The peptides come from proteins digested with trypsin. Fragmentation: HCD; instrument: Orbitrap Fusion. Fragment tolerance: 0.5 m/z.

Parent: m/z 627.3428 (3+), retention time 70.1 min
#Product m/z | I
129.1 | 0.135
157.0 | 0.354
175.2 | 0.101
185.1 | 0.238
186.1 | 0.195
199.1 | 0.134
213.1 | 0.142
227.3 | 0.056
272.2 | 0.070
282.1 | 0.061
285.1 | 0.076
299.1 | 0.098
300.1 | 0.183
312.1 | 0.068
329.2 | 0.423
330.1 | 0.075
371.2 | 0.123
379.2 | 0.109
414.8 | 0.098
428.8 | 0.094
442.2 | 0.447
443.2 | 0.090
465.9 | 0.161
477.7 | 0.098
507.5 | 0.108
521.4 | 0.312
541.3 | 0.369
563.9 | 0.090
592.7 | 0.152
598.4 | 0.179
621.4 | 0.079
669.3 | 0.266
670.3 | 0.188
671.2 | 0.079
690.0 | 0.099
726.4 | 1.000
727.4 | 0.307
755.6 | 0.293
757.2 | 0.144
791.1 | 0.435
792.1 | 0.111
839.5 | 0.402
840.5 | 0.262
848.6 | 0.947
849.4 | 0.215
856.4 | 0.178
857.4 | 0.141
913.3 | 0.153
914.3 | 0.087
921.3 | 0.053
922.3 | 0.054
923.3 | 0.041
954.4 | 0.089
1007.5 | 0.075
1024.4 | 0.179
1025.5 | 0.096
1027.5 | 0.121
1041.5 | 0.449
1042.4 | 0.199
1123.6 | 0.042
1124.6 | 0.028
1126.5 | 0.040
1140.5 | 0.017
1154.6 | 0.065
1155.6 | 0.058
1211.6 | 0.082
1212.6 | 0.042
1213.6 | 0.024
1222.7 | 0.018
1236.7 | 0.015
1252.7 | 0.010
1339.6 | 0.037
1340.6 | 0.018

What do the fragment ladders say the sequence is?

The precursor has m/z 627.3428 and charge 3+, which gives a neutral mass of 1879.007 Da.

y ladder, read from the C-terminal end, beginning with water plus a proton (19.018):
y1 175.2: +156.2 = R
y2 272.2: +97.0 = P
y3 329.2: +57.0 = G
y4 442.2: +113.0 = L/I
y5 541.3: +99.1 = V
y6 669.3: +128.0 = K/Q
y7 726.4: +57.1 = G
y8 839.5: +113.1 = L/I
y(n) 1123.6: +284.1 = a gap (could be F + H, or H + M(+15.99), or K/Q + R, in either order)
y(n) 1222.7: +99.1 = V
MH+ exceeds the last y ion by 657.3, corresponding to a gap that this step does not resolve

For the b series, read from the N-terminus and start from a proton (1.007):
b2 185.1: +184.1 = a gap (could be A + L/I, or P + S, in either order)
b3 300.1: +115.0 = D
b4 371.2: +71.1 = A
b(n) 757.2: +386.0 = a gap that this step does not resolve
b(n) 856.4: +99.2 = V
b(n) 913.3: +56.9 = G
b(n) 1041.5: +128.2 = K/Q
b(n) 1154.6: +113.1 = L/I
b(n) 1211.6: +57.0 = G
b(n) 1339.6: +128.0 = K/Q

Given the precursor mass, the b ion at 371.2 and the y ion at 1222.7 break bonds that are 287.1 apart: a gap (could be M + R, or T + W, in either order)

Reading, N- to C-terminus: [gap 184.1]DA[gap 287.1]VVG(K/Q)LG(K/Q)VLGPR (unresolved stretches are given as masses). Leu and Ile weigh the same, so both are written L.

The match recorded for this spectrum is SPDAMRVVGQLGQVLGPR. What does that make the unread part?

184.1: SP, 184.085 by calculation
287.1: MR, 287.142 by calculation
The peptide's calculated mass is 1879.010 Da.

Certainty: 99%
Fragment annotation: 157.0 = a2 or y1-H2O, 175.2 = y1, 185.1 = b2, 272.2 = y2, 282.1 = b3-H2O, 300.1 = b3, 312.1 = y3-NH3, 329.2 = y3, 371.2 = b4, 379.2 = b7++, 428.8 = b8++, 442.2 = y4, 443.2 = y4 iso1, 521.4 = b10++, 541.3 = y5, 598.4 = y17+++, 621.4 = p-H2O+++, 669.3 = y6, 690.0 = y13++, 726.4 = y7, 727.4 = y7 iso1, 755.6 = y14++, 757.2 = b7, 791.1 = y15++, 839.5 = y8, 840.5 = y8 iso1, 848.6 = y16++, 856.4 = b8, 913.3 = b9, 914.3 = b9 iso1, 1007.5 = y10-NH3, 1024.4 = y10 or b10-NH3, 1041.5 = b10, 1042.4 = b10 iso1, 1123.6 = y11, 1124.6 = y11 iso1, 1154.6 = b11, 1155.6 = b11 iso1, 1211.6 = b12, 1212.6 = b12 iso1, 1222.7 = y12, 1339.6 = b13, 1340.6 = b13 iso1